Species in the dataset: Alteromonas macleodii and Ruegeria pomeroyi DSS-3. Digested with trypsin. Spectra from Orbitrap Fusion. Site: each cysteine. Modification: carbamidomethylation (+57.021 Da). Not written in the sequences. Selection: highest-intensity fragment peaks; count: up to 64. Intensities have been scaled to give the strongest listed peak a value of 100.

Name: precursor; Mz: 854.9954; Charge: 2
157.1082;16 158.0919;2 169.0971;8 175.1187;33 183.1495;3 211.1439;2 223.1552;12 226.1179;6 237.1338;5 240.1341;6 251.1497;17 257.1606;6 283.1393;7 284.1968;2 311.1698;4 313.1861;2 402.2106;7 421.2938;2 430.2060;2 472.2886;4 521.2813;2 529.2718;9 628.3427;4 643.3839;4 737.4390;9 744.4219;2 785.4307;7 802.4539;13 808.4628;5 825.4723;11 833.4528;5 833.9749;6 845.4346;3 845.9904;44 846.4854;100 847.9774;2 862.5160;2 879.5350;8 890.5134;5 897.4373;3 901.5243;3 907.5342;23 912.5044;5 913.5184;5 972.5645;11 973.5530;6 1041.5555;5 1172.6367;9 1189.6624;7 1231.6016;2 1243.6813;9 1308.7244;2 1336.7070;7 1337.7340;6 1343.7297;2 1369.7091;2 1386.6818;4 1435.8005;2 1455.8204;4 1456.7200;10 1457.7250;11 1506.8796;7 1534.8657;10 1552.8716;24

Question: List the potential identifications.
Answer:
1. RPLVAAEAVPAGGFVVR (confidence 0.99)

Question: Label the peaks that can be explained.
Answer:
- 175.1187: y1
- 802.4539: y8
- 901.5243: y9
- 972.5645: y10
- 1172.6367: y12
- 1243.6813: y13
- 1455.8204: y15
- 1552.8716: y16
- 737.4390: b7
- 808.4628: b8
- 907.5342: b9
- 1189.6624: b13
- 1435.8005: b15
- 1534.8657: b16
- 157.1082: y1-H2O
- 158.0919: y1-NH3
- 257.1606: y2-NH3
- 785.4307: y8-NH3
- 237.1338: b2-NH3
- 890.5134: b9-NH3
- 879.5350: a9
- 1506.8796: a16
- 845.9904: p-H2O++
- 846.4854: p-NH3++
- 169.0971: internal-PA
- 183.1495: internal-PL-CO
- 211.1439: internal-PL
- 226.1179: internal-PAG
- 283.1393: internal-PAGG
- 284.1968: internal-LVA
- 430.2060: internal-PAGGF
- 529.2718: internal-PAGGFV

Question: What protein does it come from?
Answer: serine-type D-Ala-D-Ala carboxypeptidase (SPO2739, Q5LPW0, Ruegeria pomeroyi), residues 352 to 368.

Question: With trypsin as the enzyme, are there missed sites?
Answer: Missed cleavages: none.